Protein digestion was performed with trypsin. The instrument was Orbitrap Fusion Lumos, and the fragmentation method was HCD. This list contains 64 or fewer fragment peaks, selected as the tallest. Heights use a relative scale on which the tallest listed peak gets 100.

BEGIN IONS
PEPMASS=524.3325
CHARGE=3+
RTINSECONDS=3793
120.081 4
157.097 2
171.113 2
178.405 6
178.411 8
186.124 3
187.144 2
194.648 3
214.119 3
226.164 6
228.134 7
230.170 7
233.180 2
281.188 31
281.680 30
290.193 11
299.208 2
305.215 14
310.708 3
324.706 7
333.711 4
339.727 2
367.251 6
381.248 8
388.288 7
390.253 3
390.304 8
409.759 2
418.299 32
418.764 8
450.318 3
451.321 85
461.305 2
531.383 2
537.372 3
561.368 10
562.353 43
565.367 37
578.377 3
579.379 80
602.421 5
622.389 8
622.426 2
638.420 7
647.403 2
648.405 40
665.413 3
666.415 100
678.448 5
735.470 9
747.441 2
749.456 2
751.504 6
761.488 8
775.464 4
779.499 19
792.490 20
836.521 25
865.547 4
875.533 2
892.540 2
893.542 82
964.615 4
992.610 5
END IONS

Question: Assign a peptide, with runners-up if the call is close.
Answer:
* [+304.2071]-LFTIGGVQK[+304.2071] - 0.99

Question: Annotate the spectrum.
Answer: 666.415: b3, 451.321: y1, 893.542: b6, 579.379: y2, 562.353: y2-NH3, 648.405: b3-H2O, 565.367: b2, 418.299: b1, 281.680: y2-NH3++, 836.521: b5, 792.490: y5, 779.499: b4, 305.215: tag ion, 290.193: y2++, 561.368: y2-H2O, 735.470: y4, 761.488: b4-H2O, 390.304: a1, 228.134: internal VQ, 638.420: a3, 751.504: a4, 226.164: y1++, 992.610: b7, 678.448: y3, 964.615: a7, 120.081: F immonium, 775.464: y5-NH3, 865.547: a6, 537.372: a2, 214.119: internal GGV, 171.113: internal IG, 157.097: internal GV, 339.727: y3++, 875.533: b6-H2O

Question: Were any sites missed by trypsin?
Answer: No missed cleavages.

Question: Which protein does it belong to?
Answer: WD repeat and HMG-box DNA-binding protein 1 (WDHD1, O75717), residues 556 to 564.